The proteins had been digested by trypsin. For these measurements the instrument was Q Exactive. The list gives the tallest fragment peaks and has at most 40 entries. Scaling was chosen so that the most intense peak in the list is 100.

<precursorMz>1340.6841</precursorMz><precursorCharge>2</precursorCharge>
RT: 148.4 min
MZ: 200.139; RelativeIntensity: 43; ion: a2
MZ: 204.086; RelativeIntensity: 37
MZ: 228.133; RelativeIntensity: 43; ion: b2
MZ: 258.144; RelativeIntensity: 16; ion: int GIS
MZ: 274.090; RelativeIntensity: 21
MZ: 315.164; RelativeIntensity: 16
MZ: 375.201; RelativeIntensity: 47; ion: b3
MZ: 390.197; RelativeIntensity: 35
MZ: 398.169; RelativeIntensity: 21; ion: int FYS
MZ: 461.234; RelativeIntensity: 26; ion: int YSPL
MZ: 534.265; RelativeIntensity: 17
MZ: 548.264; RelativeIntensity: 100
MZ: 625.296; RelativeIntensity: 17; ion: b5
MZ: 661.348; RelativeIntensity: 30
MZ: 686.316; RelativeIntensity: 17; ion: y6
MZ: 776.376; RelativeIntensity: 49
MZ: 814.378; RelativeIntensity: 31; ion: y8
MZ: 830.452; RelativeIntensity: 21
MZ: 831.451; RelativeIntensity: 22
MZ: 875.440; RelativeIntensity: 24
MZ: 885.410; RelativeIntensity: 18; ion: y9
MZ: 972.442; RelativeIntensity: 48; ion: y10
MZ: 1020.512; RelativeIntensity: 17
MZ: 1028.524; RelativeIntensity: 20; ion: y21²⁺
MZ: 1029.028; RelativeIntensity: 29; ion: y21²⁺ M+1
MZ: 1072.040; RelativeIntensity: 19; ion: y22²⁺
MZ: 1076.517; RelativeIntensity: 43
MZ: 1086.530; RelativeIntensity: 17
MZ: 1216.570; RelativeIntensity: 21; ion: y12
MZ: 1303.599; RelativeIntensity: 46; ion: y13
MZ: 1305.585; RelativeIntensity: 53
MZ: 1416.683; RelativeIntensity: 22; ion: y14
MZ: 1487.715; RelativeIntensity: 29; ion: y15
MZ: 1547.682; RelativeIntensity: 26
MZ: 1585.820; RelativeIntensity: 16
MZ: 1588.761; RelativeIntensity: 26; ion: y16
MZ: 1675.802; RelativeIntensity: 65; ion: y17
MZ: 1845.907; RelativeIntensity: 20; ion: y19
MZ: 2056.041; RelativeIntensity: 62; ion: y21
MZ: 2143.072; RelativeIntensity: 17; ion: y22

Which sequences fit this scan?
- NIFYSPLGISTALSMLSAGASGETHR: 90%